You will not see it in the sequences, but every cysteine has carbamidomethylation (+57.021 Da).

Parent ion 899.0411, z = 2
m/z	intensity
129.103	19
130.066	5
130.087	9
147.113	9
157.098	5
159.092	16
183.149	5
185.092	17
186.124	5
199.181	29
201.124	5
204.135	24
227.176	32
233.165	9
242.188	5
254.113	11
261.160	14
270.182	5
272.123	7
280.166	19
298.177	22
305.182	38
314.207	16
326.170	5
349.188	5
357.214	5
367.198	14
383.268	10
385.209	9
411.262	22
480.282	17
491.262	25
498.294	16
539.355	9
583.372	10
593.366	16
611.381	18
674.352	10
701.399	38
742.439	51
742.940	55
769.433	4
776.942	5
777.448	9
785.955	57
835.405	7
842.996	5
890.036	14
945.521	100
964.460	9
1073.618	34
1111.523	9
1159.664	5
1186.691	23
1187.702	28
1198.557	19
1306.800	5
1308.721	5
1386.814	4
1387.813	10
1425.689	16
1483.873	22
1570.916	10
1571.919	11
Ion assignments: y_1 +K = 147.113, y_2 +G = 204.135, y_3 +T = 305.182, y_4 +W = 491.262, y_6 +PL = 701.399, y_8 +PF = 945.521, y_9 +K = 1073.618, y_10 +L = 1186.691, y_12 +SI = 1386.814, y_13 +P = 1483.873, y_13²⁺ = 742.439, y_14 +S = 1570.916, y_14²⁺ = 785.955, b_2 +LL = 227.176, b_3 +S = 314.207, b_4 +P = 411.262, b_5 +S = 498.294, b_6 +I = 611.381, y_1-H2O = 129.103, y_1-NH3 = 130.087, y_2-H2O = 186.124, y_14-H2O²⁺ = 776.942, y_14-NH3²⁺ = 777.448, b_5-H2O = 480.282, b_6-H2O = 593.366, a_2 = 199.181, a_4 = 383.268, precursor-H2O²⁺ = 890.036, internal-SP-CO = 157.098, internal-SP = 185.092, internal-LS = 201.124, internal-LK = 242.188, internal-SPS-H2O = 254.113, internal-SPS = 272.123, internal-LSP-H2O = 280.166, internal-LSP = 298.177, internal-LSPS = 385.209, internal-PSILK = 539.355, imm W = 159.092, y_13²⁺ M+1 = 742.940, y_10 M+1 = 1187.702, y_14 M+1 = 1571.919
Proposed peptides:
- LLSPSILKPFPLWTGK [firm, 99%]
Modifications: none; Bonds covered: 12 of 15; From protein: DNA-directed RNA polymerase I subunit RPA1 (POLR1A, O95602); Residues: 670-685; Neutral mass: 1796.068 Da

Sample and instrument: The sample is from Homo sapiens. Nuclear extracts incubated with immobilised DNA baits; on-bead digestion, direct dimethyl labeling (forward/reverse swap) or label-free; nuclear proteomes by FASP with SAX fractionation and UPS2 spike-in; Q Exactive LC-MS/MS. The sample: treatment: SP1 motif DNA; method: label-free; digestion: trypsin and LysC. Cleavage enzyme: trypsin. Fragmentation = HCD.